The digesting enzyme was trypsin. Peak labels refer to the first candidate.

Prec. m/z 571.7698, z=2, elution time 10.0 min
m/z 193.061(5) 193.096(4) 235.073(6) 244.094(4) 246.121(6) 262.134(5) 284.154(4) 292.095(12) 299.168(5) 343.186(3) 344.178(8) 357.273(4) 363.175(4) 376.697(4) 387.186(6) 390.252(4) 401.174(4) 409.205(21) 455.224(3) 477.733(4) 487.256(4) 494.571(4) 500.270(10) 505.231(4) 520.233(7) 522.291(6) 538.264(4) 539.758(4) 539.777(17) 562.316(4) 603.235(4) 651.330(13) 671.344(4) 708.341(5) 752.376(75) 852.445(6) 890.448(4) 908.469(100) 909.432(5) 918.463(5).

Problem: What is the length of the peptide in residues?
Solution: The peptide is 10 residues long.

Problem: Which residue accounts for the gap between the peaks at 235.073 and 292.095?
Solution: They sit 57.022 apart, and that matches glycine (G) (residue mass 57.021).

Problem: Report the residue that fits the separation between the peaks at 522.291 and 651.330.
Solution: Between the peaks lies a gap of 129.039, matching glutamate (E), for which the residue mass is 129.043.

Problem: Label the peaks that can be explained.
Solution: y2+ +DK = 262.13, y3+ +F = 409.21, y4+ +L = 522.29, y5+ +E = 651.33, y6+ +T = 752.38, y6++ = 376.70, y8+ +GV = 908.47, b2+ +SM(+15.99) = 235.07, b3+ +G = 292.10, y8-H2O+ = 890.45, b6-H2O+ = 603.24, int. TEL = 344.18, int. GVTE = 387.19

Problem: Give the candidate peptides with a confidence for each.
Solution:
- SM(+15.99)GVTELFDK	0.99

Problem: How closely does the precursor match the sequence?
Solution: The theoretical m/z is 571.7735, which gives an error of -6.5 ppm.

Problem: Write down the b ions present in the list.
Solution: b2 and b3.

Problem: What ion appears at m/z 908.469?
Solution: The ion y8+ accounts for m/z 908.469: the last 8 residues (GVTELFDK), charge 1+.

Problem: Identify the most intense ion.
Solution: The m/z 908.469 peak is y8+, meaning the last 8 residues (GVTELFDK), charge 1+.